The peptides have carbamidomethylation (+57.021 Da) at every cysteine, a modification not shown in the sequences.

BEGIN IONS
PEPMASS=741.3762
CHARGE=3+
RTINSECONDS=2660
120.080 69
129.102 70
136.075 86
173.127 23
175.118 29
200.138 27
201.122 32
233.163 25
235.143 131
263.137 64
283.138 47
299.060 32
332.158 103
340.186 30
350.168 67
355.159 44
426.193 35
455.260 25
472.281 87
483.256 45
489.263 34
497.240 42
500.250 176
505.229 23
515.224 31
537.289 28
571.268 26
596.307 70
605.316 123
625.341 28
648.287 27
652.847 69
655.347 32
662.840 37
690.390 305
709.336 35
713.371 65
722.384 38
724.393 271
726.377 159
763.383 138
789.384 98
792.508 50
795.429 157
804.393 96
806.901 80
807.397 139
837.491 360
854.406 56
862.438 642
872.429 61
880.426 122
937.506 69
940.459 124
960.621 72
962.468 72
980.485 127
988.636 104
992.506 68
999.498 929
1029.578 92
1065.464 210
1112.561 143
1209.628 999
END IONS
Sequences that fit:
1. VYSLFSTTNPIHGDAFPSIR (almost certain)
Mods: none
Monoisotopic mass: 2221.1168 Da
Precursor error: -4.5 ppm
Share of listed intensity explained: 61%
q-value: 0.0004
Neutral mass: 2221.107 Da
Order taken from the database: V1-Y2, T7-N9, G13-D14, A15-F16, P17-I19
Peak identities: imm(F) (120.080); imm(Y) (136.075); int SL-CO (173.127); y1 (175.118); int SL (201.122); a2 (235.143); b2 (263.137); b3-H2O (332.158); b3 (350.168); y4-NH3 (455.260); y4 (472.281); y9^2 (500.250); y11-H2O^2 (596.307); y11^2 (605.316); y6 (690.390); y14^2 (763.383); y15^2 (806.901); y15^2 iso1 (807.397); y8 (862.438); y16^2 (880.426); y18^2 (980.485); y9 (999.498); y10 (1112.561); y11 (1209.628)

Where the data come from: Organism: Polytomella sp. SAG 198.80. Total cell proteins stacked in 12% SDS-PAGE, in-gel trypsin digestion; nanoLC-MS/MS on Ultimate 3000 RSLCnano with C18 column (80 min gradient) and Q Exactive HF; label-free MS1 quantification. Conditions of this sample: strain: SAG 198.80; material: cells; medium: HAP medium with acetate (1 gC/L); time: exponential growth phase. Digestion protease: trypsin. The instrument in this experiment was Q Exactive HF.